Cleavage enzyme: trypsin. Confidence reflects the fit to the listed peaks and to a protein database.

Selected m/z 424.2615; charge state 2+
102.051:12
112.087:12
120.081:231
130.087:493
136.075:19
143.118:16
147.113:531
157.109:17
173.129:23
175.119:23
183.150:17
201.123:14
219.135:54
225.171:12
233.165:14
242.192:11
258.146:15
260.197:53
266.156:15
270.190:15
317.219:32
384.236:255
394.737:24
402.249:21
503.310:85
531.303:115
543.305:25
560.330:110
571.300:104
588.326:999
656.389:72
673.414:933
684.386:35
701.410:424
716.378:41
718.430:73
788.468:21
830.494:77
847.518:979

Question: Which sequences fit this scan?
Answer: RINFGIK (0.99)

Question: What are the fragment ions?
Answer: 588.326 b5; 847.518 p; 673.414 a6; 147.113 y1; 130.087 y1-NH3; 701.410 b6; 384.236 b3; 120.081 imm F; 531.303 b4; 560.330 a5; 571.300 b5-NH3; 503.310 a4; 260.197 y2; 684.386 b6-NH3; 317.219 y3; 270.190 b2; 266.156 b4++; 112.087 imm R-NH3